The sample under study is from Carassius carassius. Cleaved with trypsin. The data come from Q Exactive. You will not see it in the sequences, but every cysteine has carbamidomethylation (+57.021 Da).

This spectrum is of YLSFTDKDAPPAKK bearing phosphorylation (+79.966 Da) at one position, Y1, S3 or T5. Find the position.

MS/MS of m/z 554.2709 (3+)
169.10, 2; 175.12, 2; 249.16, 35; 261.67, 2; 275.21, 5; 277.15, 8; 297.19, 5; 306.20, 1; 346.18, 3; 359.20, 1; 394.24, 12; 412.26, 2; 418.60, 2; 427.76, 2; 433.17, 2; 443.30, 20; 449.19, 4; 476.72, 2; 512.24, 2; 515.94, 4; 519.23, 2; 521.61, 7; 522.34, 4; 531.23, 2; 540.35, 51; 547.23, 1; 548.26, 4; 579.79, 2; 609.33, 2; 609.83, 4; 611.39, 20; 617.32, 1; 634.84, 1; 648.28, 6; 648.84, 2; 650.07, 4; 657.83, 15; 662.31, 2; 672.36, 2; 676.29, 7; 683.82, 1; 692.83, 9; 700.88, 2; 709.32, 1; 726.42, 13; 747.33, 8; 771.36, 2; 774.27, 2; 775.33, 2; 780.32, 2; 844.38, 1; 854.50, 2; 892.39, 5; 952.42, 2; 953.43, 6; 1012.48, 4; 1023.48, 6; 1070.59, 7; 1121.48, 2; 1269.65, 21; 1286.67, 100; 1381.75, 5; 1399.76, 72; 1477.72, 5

Answer: S3 (YLS[Phospho]FTDKDAPPAKK). b2 at 277.15 and y12^2+ at 692.83 can be explained by S3 but not by Y1. The observation of y11^2+ at 609.33 and y10 at 1070.59 is consistent with S3 and inconsistent with T5.

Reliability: 0.98
Peaks accounted for:
275.21,y2 +KK
443.30,y4 +PA
540.35,y5 +P
611.39,y6 +A
306.20,y6^2+
726.42,y7 +D
427.76,y8^2+ +K
1070.59,y10 +TD
609.33,y11^2+ +F
692.83,y12^2+ +S[Phospho]
277.15,b2 +YL
1286.67,y12-H3PO4
683.82,y12-H2O^2+
1399.76,y13-H3PO4
346.18,b3-H3PO4
709.32,b6-H3PO4
476.72,b8-H3PO4^2+
1023.48,b9-H3PO4
512.24,b9-H3PO4^2+
249.16,a2
521.61,precursor-H3PO4^3+
548.26,precursor-H2O^3+
169.10,internal AP
297.19,internal PAK
394.24,internal PPAK